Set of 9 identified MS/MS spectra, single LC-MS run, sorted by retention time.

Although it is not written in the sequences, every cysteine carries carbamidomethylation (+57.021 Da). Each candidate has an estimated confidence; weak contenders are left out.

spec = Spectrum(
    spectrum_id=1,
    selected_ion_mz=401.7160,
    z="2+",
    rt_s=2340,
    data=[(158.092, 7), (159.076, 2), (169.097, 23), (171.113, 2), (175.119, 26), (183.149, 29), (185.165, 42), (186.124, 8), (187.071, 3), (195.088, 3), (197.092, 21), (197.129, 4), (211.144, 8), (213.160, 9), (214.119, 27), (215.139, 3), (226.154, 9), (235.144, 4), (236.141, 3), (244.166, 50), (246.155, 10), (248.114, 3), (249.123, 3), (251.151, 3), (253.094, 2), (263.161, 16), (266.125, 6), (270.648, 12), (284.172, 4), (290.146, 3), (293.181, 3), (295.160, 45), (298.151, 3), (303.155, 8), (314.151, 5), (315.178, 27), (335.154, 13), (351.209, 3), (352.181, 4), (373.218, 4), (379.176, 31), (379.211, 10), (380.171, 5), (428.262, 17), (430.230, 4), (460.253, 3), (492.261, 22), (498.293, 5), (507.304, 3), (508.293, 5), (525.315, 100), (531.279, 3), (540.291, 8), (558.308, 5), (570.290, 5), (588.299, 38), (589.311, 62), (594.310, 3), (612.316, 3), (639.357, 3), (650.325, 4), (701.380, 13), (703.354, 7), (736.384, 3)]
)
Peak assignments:
y1 +R	175.119
y3 +GM(+15.99)	379.176
y4 +I	492.261
y5 +P	589.311
y5++	295.160
y6 +N	703.354
y6++	352.181
b2 +VN	214.119
y1-NH3	158.092
y3-CH4SO	315.178
y4-CH4SO	428.262
y5-CH4SO	525.315
y5-CH4SO++	263.161
y6-CH4SO	639.357
b2-NH3	197.092
a2	186.124
Best match: VNPIGM(+15.99)R (prob. 99%)
Theoretical neutral mass: 801.4167 Da
Source protein: Small ribosomal subunit protein uS3 (rpsC, Q5LW56)
Organism: Ruegeria pomeroyi

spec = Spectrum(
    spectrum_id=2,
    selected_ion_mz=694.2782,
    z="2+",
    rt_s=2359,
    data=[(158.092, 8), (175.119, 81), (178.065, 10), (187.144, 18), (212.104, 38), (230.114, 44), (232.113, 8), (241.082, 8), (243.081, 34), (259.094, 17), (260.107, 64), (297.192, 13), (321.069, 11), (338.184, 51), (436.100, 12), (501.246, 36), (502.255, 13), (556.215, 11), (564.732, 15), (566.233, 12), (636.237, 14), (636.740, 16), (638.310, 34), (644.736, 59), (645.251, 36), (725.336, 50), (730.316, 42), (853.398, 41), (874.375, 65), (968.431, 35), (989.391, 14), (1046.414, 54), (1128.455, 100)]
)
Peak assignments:
y1 +R	175.119
y2 +Y	338.184
y3 +Y	501.246
y4 +H	638.310
y5 +S	725.336
y6 +Q	853.398
y7 +D	968.431
y8 +C	1128.455
y8++	564.732
b2 +VC	260.107
y1-NH3	158.092
y8-NH3++	556.215
y9-NH3++	636.237
a2	232.113
int. CC	321.069
int. CCD	436.100
y9-NH3++ isotope	636.740
Best match: VCCDQSHYYR (prob. 99%)
Theoretical neutral mass: 1386.5445 Da
Source protein: Bacterial extracellular solute-binding protein, family 7 (SPO2606, Q5LQ89)
Organism: Ruegeria pomeroyi
Probably mixed in: GATLGDGSPNDNDR/2 at m/z 694.80, with b3 230.114, y6 730.316, y9 989.391, y10 1046.414

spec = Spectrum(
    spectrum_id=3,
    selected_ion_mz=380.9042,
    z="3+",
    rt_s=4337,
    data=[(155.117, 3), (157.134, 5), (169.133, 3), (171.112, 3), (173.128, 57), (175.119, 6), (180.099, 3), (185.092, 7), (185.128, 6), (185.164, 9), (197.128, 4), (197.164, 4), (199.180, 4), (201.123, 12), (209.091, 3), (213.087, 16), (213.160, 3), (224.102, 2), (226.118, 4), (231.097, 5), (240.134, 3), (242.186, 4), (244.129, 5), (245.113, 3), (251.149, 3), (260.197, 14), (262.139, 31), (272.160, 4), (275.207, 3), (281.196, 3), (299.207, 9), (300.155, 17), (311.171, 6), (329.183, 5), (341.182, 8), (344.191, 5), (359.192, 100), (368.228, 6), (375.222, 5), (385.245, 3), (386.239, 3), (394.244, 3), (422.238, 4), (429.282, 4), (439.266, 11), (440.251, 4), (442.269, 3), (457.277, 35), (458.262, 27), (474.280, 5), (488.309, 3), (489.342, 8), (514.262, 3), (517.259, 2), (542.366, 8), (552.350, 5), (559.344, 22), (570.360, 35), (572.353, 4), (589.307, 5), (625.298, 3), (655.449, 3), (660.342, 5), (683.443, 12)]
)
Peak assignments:
y2 +DK	262.139
y3 +P	359.192
y3++	180.099
y4 +V	458.262
b3 +KGI	299.207
b4 +S	386.239
b5 +A	457.277
b6 +L	570.360
b7 +I	683.443
y2-H2O	244.129
y2-NH3	245.113
y3-H2O	341.182
b3-H2O	281.196
b4-H2O	368.228
b5-H2O	439.266
b5-NH3	440.251
b6-H2O	552.350
a5	429.282
a6	542.366
a7	655.449
int. AL-CO	157.134
int. VP-CO	169.133
int. GI	171.112
int. PD-CO	185.092
int. AL	185.128
int. IV-CO	185.164
int. VP	197.128
int. PD	213.087
int. IV	213.160
int. GISA	329.183
Best match: KGISALIVPDK (prob. 99%)
Theoretical neutral mass: 1139.6914 Da
Source protein: ATP-dependent RNA helicase, DEAD/DEAH box family (SPO3833, Q5LLT8)
Organism: Ruegeria pomeroyi
Probably mixed in: SIALDLK/2 at m/z 380.23, with b2 201.123, y2 260.197, b3 272.160, y3 375.222, b4 385.245, y4 488.309, y5 559.344

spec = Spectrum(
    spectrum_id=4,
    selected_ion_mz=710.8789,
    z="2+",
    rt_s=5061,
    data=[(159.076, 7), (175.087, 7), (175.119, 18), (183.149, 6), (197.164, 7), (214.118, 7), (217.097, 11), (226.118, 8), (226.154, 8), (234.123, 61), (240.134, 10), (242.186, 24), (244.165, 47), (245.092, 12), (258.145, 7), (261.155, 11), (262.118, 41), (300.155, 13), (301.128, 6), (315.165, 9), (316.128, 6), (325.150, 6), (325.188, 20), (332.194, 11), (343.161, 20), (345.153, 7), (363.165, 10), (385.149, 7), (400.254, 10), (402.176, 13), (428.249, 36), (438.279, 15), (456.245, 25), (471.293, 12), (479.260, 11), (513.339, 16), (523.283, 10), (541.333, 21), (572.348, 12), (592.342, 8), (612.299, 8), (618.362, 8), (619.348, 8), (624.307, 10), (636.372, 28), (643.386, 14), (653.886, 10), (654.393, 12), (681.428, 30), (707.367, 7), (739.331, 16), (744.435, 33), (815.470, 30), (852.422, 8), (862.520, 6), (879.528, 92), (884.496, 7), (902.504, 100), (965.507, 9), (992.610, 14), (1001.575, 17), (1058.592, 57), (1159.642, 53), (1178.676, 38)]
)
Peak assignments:
y1 +R	175.119
y5	572.348
y6 +A	643.386
y7 +T	744.435
y8 +A	815.470
y9 +S	902.504
y10 +V	1001.575
y11 +G	1058.592
y12 +T	1159.642
b2 +NF	262.118
b3 +T	363.165
y9-H2O	884.496
b2-NH3	245.092
b3-H2O	345.153
b4-H2O	402.176
a2	234.123
int. TG	159.076
int. NV	214.118
int. TGV-H2O	240.134
int. TGV	258.145
int. GVSA	315.165
Best match: NFTGVSATAANVIR (prob. 99%)
Theoretical neutral mass: 1419.7470 Da
Source protein: Lipopolysaccharide core biosynthesis mannosyltransferase (lpcC, Q5LPP7)
Organism: Ruegeria pomeroyi
Probably mixed in: LKGEIPTPINLPK/2 at m/z 710.43, with b2 242.186, y2 244.165, b4 428.249, y4 471.293, b5 541.333, y6 681.428, y8 879.528, y9 992.610, y11 1178.676

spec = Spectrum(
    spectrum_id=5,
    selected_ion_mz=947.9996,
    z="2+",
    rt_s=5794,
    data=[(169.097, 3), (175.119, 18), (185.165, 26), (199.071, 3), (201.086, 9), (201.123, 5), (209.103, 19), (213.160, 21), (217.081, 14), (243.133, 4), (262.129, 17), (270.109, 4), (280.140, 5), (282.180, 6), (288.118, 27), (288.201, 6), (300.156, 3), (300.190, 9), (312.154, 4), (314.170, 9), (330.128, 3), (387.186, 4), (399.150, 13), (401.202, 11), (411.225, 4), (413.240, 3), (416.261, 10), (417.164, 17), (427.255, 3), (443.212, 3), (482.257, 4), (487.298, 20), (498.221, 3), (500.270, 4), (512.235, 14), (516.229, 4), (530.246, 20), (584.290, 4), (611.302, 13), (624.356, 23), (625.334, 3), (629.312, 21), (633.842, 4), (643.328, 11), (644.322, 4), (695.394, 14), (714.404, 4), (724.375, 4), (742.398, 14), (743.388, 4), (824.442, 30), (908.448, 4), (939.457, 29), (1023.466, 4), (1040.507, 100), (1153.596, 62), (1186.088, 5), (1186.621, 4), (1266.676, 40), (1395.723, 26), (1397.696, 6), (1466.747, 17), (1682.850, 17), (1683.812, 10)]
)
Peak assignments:
y1 +R	175.119
y2 +L	288.201
y3 +Q	416.261
y4 +A	487.298
y5 +H	624.356
y6 +A	695.394
y7 +E	824.442
y8 +D	939.457
y9 +T	1040.507
y10 +I	1153.596
y11 +L	1266.676
y11++	633.842
y12 +E	1395.723
y13 +A	1466.747
b2 +VL	213.160
b3 +S	300.190
b5 +EA	500.270
b6 +E	629.312
b7 +L	742.398
y11-NH3++	625.334
b3-H2O	282.180
b4-H2O	411.225
b5-H2O	482.257
b6-H2O	611.302
a2	185.165
a7	714.404
int. SE-H2O	199.071
int. EA	201.086
int. LS	201.123
int. AH	209.103
int. SE	217.081
int. EL	243.133
int. SEA-H2O	270.109
int. AHA	280.140
int. SEA	288.118
int. AEL	314.170
int. EAE	330.128
int. LSEA	401.202
int. SEAE	417.164
int. AELI	427.255
int. EAEL	443.212
Best match: VLSEAELITDEAHAQLR (prob. 99%)
Theoretical neutral mass: 1893.9796 Da
Source protein: Sulfite reductase (SPO2633, Q5LQ63)
Organism: Ruegeria pomeroyi

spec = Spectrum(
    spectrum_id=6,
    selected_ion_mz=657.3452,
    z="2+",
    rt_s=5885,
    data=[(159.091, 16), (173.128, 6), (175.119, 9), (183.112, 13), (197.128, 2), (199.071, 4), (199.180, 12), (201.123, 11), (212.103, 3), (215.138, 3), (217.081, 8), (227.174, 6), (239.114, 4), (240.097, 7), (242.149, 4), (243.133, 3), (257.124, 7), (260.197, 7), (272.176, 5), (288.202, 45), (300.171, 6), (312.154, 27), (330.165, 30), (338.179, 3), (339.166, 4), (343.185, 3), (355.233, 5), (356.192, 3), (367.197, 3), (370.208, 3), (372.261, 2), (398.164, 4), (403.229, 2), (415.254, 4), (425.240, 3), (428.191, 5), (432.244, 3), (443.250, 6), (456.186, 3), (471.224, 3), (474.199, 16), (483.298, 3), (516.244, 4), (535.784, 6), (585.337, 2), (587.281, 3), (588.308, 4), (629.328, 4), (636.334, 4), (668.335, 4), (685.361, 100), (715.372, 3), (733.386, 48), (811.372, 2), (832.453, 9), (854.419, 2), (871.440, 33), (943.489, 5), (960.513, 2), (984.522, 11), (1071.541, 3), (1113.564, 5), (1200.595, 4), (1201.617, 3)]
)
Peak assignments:
y1 +R	175.119
y2 +L	288.202
y3 +D	403.229
y5 +NA	588.308
y6 +P	685.361
y6++	343.185
y7 +W	871.440
y8 +L	984.522
y9 +E	1113.564
y10 +S	1200.595
b2 +LS	201.123
b3 +E	330.165
b4 +L	443.250
b5 +W	629.328
y6-NH3	668.335
y7-NH3	854.419
b2-H2O	183.112
b3-H2O	312.154
b4-H2O	425.240
a2	173.128
a4	415.254
int. SE-H2O	199.071
int. PN	212.103
int. EL-CO	215.138
int. SE	217.081
int. EL	243.133
int. LW-CO	272.176
int. LW	300.171
int. PNAD	398.164
int. SELW	516.244
imm. W	159.091
Best match: LSELWPNADLR (prob. 99%)
Theoretical neutral mass: 1312.6776 Da
Source protein: Proline iminopeptidase (pip, Q5LWK9)
Organism: Ruegeria pomeroyi
Probably mixed in: LLQQVPGFGDIK/2 at m/z 657.87, with b2 227.174, y2 260.197, b3 355.233, y4 432.244, y6 636.334, y7 733.386, y8 832.453, y9 960.513

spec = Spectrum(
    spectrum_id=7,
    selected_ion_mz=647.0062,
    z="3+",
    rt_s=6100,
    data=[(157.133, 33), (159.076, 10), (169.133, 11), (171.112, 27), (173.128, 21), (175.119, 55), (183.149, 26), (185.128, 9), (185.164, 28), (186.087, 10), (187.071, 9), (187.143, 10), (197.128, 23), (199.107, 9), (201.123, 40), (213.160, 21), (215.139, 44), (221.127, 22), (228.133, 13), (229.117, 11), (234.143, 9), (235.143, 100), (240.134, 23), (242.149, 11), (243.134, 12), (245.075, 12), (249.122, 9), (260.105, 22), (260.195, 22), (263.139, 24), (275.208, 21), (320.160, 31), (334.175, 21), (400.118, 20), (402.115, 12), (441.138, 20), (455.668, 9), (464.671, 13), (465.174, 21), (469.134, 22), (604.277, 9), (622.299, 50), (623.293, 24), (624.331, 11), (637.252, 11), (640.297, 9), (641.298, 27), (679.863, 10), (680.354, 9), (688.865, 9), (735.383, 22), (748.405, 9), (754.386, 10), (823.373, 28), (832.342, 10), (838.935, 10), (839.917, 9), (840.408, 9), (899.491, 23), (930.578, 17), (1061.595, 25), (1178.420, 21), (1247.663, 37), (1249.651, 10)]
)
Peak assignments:
y2 +KK	275.208
y9	1061.595
y11 +GE	1247.663
y11++	624.331
y15++	838.935
b2 +VY	263.139
b3 +G	320.160
a2	235.143
int. YGL	334.175
Best match: VYGLMQGEMSVLQVEKK (prob. 90%)
Theoretical neutral mass: 1937.9955 Da
Source protein: Lon protease (lon, Q5LQ83)
Organism: Ruegeria pomeroyi

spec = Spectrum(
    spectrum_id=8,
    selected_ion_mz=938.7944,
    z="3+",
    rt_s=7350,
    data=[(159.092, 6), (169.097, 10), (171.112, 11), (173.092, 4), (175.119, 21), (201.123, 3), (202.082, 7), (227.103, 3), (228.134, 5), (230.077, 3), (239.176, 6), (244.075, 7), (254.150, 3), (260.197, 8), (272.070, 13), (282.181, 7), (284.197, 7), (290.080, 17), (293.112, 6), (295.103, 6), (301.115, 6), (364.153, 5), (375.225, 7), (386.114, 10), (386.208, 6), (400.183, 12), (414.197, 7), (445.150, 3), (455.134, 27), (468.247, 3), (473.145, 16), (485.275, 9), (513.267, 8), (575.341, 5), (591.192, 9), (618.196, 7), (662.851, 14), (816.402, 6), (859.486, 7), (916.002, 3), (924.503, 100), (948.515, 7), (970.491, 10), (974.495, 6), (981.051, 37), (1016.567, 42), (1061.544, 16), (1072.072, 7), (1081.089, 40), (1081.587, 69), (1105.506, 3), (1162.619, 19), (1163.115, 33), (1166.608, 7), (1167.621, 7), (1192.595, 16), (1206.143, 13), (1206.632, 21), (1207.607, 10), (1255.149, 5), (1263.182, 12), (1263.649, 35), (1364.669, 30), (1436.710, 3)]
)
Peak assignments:
y1 +R	175.119
y8	948.515
y11++ +GYR	662.851
y16++	924.503
y17++ +L	981.051
y18++ +A	1016.567
y19++ +E	1081.089
y20++ +Y	1162.619
y21++ +S	1206.143
b2 +EC	290.080
y12-NH3	1436.710
y19-H2O++	1072.072
b2-H2O	272.070
b3-H2O	386.114
b4-H2O	473.145
int. PA	169.097
int. NS	202.082
int. PE	227.103
int. ALP	282.181
int. YE	293.112
int. YEA	364.153
y19++ isotope	1081.587
y20++ isotope	1163.115
Best match: ECNSYEALPALIEGYRPEVVYSVR (prob. 90%)
Theoretical neutral mass: 2813.3694 Da
Source protein: D-isomer specific 2-hydroxyacid dehydrogenase family protein (SPO1700, Q5LSR6)
Organism: Ruegeria pomeroyi
Probably mixed in: VADNITAMSDGNLTVDLK/2 at m/z 938.97, with b2 171.112, y2 260.197, y3 375.225, b4 400.183, b5 513.267, y5 575.341, y8 859.486, y10 1061.544, y11 1192.595, y13 1364.669

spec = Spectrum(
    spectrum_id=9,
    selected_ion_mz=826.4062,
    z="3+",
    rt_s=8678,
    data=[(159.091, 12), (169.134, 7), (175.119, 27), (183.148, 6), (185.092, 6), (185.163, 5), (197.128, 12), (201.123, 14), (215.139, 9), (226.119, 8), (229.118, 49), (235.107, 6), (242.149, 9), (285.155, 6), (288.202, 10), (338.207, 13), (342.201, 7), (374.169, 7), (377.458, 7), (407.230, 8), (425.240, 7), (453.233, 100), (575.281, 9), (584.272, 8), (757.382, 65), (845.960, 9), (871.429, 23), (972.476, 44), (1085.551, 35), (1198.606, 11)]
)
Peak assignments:
y1 +R	175.119
y6	757.382
y7 +N	871.429
y8 +T	972.476
y9 +L	1085.551
b3 +(-17.03)-QIL	338.207
b4 +D	453.233
b5 +M	584.272
a2	197.128
a4	425.240
int. SP	185.092
int. LD-CO	201.123
int. LT	215.139
int. LD	229.118
int. FS	235.107
int. ILD	342.201
int. PSNYL	575.281
Best match: (-17.03)-QILDMFSPSNYLLTNPEVQER (prob. 90%)
Theoretical neutral mass: 2476.1944 Da
Source protein: Poly(3-hydroxyalkanoate) polymerase family protein (SPO0112, Q5LWS0)
Organism: Ruegeria pomeroyi

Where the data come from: The study covers Alteromonas macleodii and Ruegeria pomeroyi DSS-3. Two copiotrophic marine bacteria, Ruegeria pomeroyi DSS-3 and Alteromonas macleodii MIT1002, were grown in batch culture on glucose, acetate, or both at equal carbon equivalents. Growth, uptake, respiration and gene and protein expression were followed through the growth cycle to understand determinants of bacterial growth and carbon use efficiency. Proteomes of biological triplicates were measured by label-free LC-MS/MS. Recorded for this sample: strain: DSS-3; material: cells; medium: acetate. Proteins were digested with trypsin. Instrument | Orbitrap Fusion.